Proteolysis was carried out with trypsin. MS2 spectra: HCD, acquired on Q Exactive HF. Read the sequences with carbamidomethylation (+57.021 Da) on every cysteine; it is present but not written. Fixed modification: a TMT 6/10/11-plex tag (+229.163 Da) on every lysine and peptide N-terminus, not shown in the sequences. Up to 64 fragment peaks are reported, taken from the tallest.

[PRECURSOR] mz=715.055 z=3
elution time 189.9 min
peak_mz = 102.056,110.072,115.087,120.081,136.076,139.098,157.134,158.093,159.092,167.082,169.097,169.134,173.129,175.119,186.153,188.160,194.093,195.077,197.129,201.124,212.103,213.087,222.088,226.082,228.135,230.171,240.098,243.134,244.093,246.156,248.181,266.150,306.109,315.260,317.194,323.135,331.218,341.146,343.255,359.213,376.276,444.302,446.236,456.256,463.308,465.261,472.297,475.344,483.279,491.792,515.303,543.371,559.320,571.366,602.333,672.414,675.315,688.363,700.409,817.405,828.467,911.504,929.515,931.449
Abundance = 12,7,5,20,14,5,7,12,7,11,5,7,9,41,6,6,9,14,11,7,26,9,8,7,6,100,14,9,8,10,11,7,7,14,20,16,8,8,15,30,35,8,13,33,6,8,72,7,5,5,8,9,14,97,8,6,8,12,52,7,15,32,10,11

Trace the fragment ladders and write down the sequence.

Precursor at m/z 715.055 and 3+, hence neutral mass 2142.143 Da.

From the C-terminus, the y series, with water plus one proton (19.018) as its origin:
y1 175.119: +156.101 = R
y2 246.156: +71.037 = A
y3 317.194: +71.038 = A
y4 446.236: +129.042 = E
y5 559.320: +113.084 = L/I
y6 688.363: +129.043 = E
y7 817.405: +129.042 = E
y8 931.449: +114.044 = N
Delta mass, final y ion to intact peptide (MH+): 1211.70 = a gap, left open

For the b series, read from the N-terminus and start from a proton (1.007):
b1 359.213: +358.206 = E with the terminal +229.16
b2 472.297: +113.084 = L/I
b3 571.366: +99.069 = V
b4 700.409: +129.043 = E
b5 828.467: +128.058 = Q
b6 929.515: +101.048 = T

Joining the ladders at b 929.515 and y 931.449: 283.19 = a gap, left open

Putting the steps together: ELVEQT[283.19]NEELEAAR. This is not a full sequence. Any L could be I.

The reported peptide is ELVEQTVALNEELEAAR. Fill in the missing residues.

VAL accounts for the 283.19 gap (calc. 283.190).
Peptide mass: 2142.137 Da (calculated).

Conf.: 99%
What each peak is:
- immonium E, 102.06
- y1-NH3, 158.09
- TV-CO internal, 173.13
- y1, 175.12
- TV internal, 201.12
- NE-H2O internal, 226.08
- LN internal, 228.14
- cleaved tag, 230.17
- EL internal, 243.13
- NE internal, 244.09
- y2, 246.16
- y3, 317.19
- a1, 331.22
- b1, 359.21
- a2, 444.30
- y4, 446.24
- b2, 472.30
- a3, 543.37
- y5, 559.32
- b3, 571.37
- a4, 672.41
- y6, 688.36
- b4, 700.41
- y7, 817.41
- b5, 828.47
- b6-H2O, 911.50
- b6, 929.52
- y8, 931.45